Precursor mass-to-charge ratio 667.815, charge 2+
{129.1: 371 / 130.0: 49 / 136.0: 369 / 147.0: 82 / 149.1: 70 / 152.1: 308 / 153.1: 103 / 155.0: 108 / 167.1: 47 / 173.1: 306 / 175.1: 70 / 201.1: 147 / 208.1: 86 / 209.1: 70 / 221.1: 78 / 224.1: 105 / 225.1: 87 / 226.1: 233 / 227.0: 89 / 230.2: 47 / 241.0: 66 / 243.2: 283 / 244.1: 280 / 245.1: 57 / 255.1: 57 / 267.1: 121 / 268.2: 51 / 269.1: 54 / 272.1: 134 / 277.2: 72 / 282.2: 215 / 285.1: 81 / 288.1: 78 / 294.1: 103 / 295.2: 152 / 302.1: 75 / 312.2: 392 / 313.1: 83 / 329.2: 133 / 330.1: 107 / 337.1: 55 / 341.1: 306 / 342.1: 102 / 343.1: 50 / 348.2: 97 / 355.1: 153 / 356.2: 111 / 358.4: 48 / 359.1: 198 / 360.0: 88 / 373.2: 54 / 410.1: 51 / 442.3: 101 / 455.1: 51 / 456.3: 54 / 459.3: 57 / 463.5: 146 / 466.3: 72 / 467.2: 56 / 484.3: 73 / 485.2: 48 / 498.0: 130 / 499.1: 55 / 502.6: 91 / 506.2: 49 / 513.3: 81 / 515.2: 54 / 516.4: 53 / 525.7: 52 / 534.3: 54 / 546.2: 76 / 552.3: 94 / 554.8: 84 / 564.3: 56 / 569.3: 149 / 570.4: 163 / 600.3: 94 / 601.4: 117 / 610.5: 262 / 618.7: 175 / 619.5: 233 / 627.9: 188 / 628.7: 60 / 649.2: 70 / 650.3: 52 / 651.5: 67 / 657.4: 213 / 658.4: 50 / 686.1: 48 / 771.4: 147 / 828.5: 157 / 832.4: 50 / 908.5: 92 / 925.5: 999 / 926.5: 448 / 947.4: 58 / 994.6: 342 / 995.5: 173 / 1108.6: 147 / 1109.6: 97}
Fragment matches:
175.1,y1 +R
272.1,y2 +P
329.2,y3 +G
442.3,y4 +L
513.3,y5 +A
600.3,y6 +S
657.4,y7 +G
771.4,y8 +N
828.5,y9 +G
925.5,y10 +P
463.5,y10++
243.2,b2 +KN
410.1,b3 +S(ph)
564.3,b5 +PG
255.1,y2-NH3
994.6,y11-H3PO4
1108.6,y12-H3PO4
226.1,b2-NH3
312.2,b3-H3PO4
466.3,b5-H3PO4
546.2,b5-H2O
908.5,b10-H3PO4 or y10-NH3
658.4,y7 iso1
926.5,y10 iso1
995.5,y11-H3PO4 iso1
1109.6,y12-H3PO4 iso1
Peptide matches:
  KNS(ph)PGNGSALGPR (confidence 99%)
Modified residues: phosphorylation on S3
Formula: C51H88N19O21P
Calculated monoisotopic mass: 1333.6140 Da
Backbone bonds with an ion: 11 of 12
Organism: Mus musculus
Measured neutral mass: 1333.615 Da

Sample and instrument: Source species: Mus musculus. Acquisition instrument: Orbitrap Fusion Lumos. Low-resolution MS/MS; allow 0.5 m/z on fragment masses.